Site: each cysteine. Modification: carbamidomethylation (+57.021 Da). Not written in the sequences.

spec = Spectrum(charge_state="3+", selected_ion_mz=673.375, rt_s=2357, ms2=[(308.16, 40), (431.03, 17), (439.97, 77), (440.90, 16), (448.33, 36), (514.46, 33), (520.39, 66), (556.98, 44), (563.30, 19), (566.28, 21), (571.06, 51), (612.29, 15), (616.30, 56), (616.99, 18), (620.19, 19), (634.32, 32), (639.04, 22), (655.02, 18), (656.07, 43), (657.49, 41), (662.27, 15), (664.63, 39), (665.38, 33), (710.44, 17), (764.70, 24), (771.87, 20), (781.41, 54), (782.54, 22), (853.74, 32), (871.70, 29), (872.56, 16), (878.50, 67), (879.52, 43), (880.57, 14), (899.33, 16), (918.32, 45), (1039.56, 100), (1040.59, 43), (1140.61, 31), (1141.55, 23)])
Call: LAEYLDKHGLPAAAIHGNK
Probability correct: 99%
Also possible: -
Modified residues: none; Molecular formula: C91H144N26O26; Theoretical neutral mass: 2017.0745 Da; Bond coverage: 7 of 18; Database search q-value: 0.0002; Precursor neutral mass: 2017.103 Da; Order not fixed by the main ion series: L1-A2, E3-Y4, L5-D6, K7-G9, A13-K19
What each peak is: y7 = 710.44; y8 = 781.41; y9 = 878.50; y9++ = 439.97; y13++ = 657.49; y15++ = 771.87; y17+++ = 612.29; b9++ = 514.46; b10 = 1140.61; b10++ = 571.06; b12++ = 655.02; b10 isotope = 1141.55

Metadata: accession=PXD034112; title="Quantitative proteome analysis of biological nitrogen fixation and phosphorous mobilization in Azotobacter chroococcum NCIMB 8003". Sample conditions: organism: Azotobacter chroococcum; strain: NCIMB 8003; material: cells. The proteins underwent trypsin digestion. Instrument = Orbitrap Fusion; fragmentation = CID. MS2 resolution: low (0.5 m/z tolerance).